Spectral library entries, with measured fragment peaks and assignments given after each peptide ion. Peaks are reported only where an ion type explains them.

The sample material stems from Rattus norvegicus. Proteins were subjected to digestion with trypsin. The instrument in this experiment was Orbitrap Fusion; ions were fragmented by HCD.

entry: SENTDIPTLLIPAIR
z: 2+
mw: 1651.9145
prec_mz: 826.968
mzs: [189.087, 215.140, 216.098, 217.082, 331.125, 456.295, 529.193, 530.177, 547.199, 569.378, 632.289, 642.277, 643.258, 660.292, 682.462, 896.588, 993.645, 1106.732, 1221.759, 1322.803]
intensities: [2, 2, 7, 5, 10, 16, 6, 3, 15, 5, 2, 5, 6, 6, 6, 2, 100, 7, 5, 3]
assignment: ["a2", "internal TL", "internal NT", "b2", "b3", "y4", "b5-H2O", "b5-NH3", "b5", "y5", "a6", "b6-H2O", "b6-NH3", "b6", "y6", "y8", "y9", "y10", "y11", "y12"]
Match probability: 0.99

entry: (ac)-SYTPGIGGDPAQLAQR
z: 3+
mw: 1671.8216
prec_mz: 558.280
mzs: [136.076, 143.118, 155.082, 171.113, 175.119, 185.129, 265.117, 268.166, 275.103, 293.112, 303.177, 325.188, 374.215, 392.229, 487.299, 497.232, 615.358, 686.393, 783.448, 872.370, 1012.517, 1182.617]
intensities: [100, 14, 39, 8, 19, 8, 9, 23, 44, 18, 9, 9, 28, 28, 25, 47, 33, 14, 66, 13, 30, 45]
assignment: ["imm(Y)", "internal GI-CO", "internal PG", "internal GI", "y1", "internal LA", "a2", "internal PGI", "b2-H2O", "b2", "y2", "internal PGIG", "y3", "y7^2", "y4", "internal PGIGGD", "y5", "y6", "y7", "b9-H2O", "y10", "y12"]
Match probability: 0.99

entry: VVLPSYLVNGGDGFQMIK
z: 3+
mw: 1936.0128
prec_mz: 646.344
mzs: [120.080, 129.102, 130.086, 136.075, 147.112, 157.097, 171.149, 172.072, 185.092, 199.144, 229.095, 260.197, 312.226, 330.145, 348.154, 391.237, 461.241, 502.269, 519.295, 560.305, 641.363, 659.374, 666.361, 723.386, 772.455, 813.405, 838.413, 895.436, 952.455, 1049.482, 1066.502, 1148.530, 1165.562]
intensities: [33, 16, 15, 41, 39, 8, 82, 11, 17, 100, 7, 14, 19, 24, 35, 16, 43, 8, 20, 32, 22, 52, 10, 40, 38, 13, 20, 32, 61, 27, 71, 12, 17]
assignment: ["imm(F)", "y1-H2O", "y1-NH3", "imm(Y)", "y1", "internal PS-CO", "a2", "internal NG", "internal PS", "b2", "internal NGG", "y2", "b3", "internal PSY-H2O", "internal PSY", "y3", "internal LPSY", "y4-NH3", "y4", "internal PSYLV", "b6-H2O", "b6", "y5", "y6", "b7", "y15^2", "y7", "y8", "y9", "y10-NH3", "y10", "y11-NH3", "y11"]
Match probability: 0.99

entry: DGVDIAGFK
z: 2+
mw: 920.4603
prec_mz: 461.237
mzs: [120.081, 129.102, 130.087, 145.061, 147.113, 157.098, 173.056, 187.108, 201.124, 215.103, 229.119, 242.150, 244.129, 254.115, 272.125, 276.170, 294.182, 300.155, 351.203, 357.177, 369.140, 375.214, 387.150, 422.240, 535.324, 632.340, 650.351, 749.419, 806.441]
intensities: [5, 16, 4, 10, 11, 3, 17, 1, 6, 3, 4, 2, 8, 4, 9, 2, 9, 3, 21, 8, 3, 2, 6, 28, 21, 2, 100, 13, 3]
assignment: ["imm(F)", "y1-H2O", "y1-NH3", "a2", "y1", "internal GV", "b2", "internal VD-CO", "internal DI-CO", "internal VD", "internal DI", "internal IAG", "a3", "b3-H2O", "b3", "y2-H2O", "y2", "internal DIA", "y3", "internal DIAG", "b4-H2O", "y7^2", "b4", "y4", "y5", "y6-H2O", "y6", "y7", "y8"]
Match probability: 0.99

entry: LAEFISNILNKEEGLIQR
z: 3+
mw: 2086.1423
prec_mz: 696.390
mzs: [120.081, 157.133, 175.120, 185.128, 314.171, 461.237, 586.370, 600.339, 690.388, 713.906, 714.401, 715.410, 757.422, 813.961, 844.453, 887.501, 943.009, 952.018, 987.539, 988.039, 1086.587, 1199.669]
intensities: [100, 77, 13, 89, 44, 13, 19, 16, 17, 19, 21, 27, 98, 81, 36, 72, 17, 81, 41, 61, 28, 29]
assignment: ["imm(F)", "a2", "y1", "b2", "b3", "b4", "y5", "y10^2", "precursor-H2O^3", "y12^2", "y12^2 isotope", "y6", "y13^2", "y14^2", "y7", "y15^2", "y16-H2O^2", "y16^2", "y17^2", "y17^2 isotope", "y9", "y10"]
Match probability: 0.99